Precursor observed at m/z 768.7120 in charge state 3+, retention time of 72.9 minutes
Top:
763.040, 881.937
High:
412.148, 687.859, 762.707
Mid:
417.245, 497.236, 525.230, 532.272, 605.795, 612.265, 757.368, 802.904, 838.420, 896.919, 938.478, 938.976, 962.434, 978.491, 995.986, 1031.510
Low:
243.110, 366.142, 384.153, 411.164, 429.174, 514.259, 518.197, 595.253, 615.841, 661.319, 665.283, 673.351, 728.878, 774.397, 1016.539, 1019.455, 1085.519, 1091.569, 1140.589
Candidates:
1) QNADISAMQDTINKLEN[+0.9840]ELR, high
Modifications: deamidation on N17; Error: +3.4 ppm; Matched intensity: 75%; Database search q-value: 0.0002; Organism: Homo sapiens; Neutral mass: 2303.114 Da; Order not fixed by the main ion series: Q1-N2, M8-Q9, T11-I12, N13-K14, E18-R20
Fragment matches:
m/z 243.110: b2
m/z 411.164: b4-H2O
m/z 412.148: b4-NH3
m/z 417.245: y3
m/z 429.174: b4
m/z 514.259: y4-H2O
m/z 525.230: b5-NH3
m/z 532.272: y4
m/z 612.265: b6-NH3
m/z 615.841: y10²⁺
m/z 661.319: y5
m/z 673.351: y11²⁺
m/z 728.878: y12-NH3²⁺
m/z 757.368: y6-NH3
m/z 762.707: precursor-H2O³⁺
m/z 763.040: precursor-NH3³⁺
m/z 774.397: y6
m/z 802.904: y13²⁺
m/z 838.420: y14²⁺
m/z 881.937: y15²⁺
m/z 938.478: y16²⁺
m/z 938.976: y16²⁺ isotope
m/z 995.986: y17²⁺
m/z 1016.539: y8
m/z 1031.510: y18²⁺

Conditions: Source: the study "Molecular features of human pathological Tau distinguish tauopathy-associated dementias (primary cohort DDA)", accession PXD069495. The origin of the sample is Homo sapiens. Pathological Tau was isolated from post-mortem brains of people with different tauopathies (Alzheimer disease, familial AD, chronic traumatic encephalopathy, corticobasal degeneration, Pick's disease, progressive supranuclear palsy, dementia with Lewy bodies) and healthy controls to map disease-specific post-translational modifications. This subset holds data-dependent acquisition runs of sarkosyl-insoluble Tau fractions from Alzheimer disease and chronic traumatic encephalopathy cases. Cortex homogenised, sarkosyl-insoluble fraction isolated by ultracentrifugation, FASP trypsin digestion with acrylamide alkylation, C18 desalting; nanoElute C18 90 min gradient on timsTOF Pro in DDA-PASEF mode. Sample conditions: material: cerebral cortex; clinical group: chronic traumatic encephalopathy; extract: sarkosyl-insoluble fraction. Proteins were digested with trypsin. Instrument used: timsTOF Pro.